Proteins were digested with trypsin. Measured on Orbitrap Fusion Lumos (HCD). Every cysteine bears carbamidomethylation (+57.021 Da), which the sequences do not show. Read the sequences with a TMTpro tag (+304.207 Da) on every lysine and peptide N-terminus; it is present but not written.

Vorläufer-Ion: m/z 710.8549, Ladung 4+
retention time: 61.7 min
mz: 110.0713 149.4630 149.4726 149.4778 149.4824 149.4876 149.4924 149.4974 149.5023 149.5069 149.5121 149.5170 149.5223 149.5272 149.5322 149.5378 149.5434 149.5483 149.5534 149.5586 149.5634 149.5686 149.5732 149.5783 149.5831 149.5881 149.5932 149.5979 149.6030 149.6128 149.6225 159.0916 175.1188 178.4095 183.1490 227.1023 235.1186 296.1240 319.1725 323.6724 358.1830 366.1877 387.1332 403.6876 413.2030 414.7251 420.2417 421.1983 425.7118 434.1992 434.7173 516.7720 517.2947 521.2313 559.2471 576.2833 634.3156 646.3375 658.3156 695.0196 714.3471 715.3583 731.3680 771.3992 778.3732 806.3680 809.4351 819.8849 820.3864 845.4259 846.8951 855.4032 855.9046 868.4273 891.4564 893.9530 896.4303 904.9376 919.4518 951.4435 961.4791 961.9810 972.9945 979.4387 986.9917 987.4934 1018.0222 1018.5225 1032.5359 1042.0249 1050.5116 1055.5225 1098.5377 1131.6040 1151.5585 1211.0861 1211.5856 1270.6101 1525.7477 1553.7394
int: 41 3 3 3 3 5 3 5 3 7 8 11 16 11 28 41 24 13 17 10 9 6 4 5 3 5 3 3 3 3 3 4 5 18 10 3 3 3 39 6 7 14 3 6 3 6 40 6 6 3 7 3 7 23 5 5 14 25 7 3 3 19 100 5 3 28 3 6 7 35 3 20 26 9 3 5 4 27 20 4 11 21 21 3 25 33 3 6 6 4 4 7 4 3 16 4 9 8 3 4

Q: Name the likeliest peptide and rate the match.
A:
1. DPECLLVATDRDPWHPLSDGSR	0.99

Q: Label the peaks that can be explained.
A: 175.1188 y1, 319.1725 y3, 434.1992 y4, 521.2313 y5, 634.3156 y6, 731.3680 y7, 366.1877 y7^2, 868.4273 y8, 434.7173 y8^2, 1151.5585 y10, 576.2833 y10^2, 819.8849 y14^2, 855.4032 y15^2, 904.9376 y16^2, 961.4791 y17^2, 1018.0222 y18^2, 1211.0861 y21^2, 420.2417 b1, 517.2947 b2, 646.3375 b3, 806.3680 b4, 919.4518 b5, 1032.5359 b6, 1131.6040 b7, 845.4259 b12^2, 893.9530 b13^2, 986.9917 b14^2, 1055.5225 b15^2, 714.3471 y7-17, 425.7118 y8-18^2, 846.8951 y15-17^2, 896.4303 y16-17^2, 778.3732 a4, 891.4564 a5, 227.1023 internal-PE, 235.1186 internal-HP, 387.1332 internal-PEC, 413.2030 internal-PLSD, 421.1983 internal-PWH, 110.0713 imm. H, 159.0916 imm. W, 820.3864 y14^2 iso1, 855.9046 y15^2 iso1, 961.9810 y17^2 iso1, 987.4934 b14^2 iso1, 1018.5225 y18^2 iso1, 1211.5856 y21^2 iso1

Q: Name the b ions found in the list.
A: b1, b2, b3, b4, b5, b6, b7, b12, b13, b14 and b15.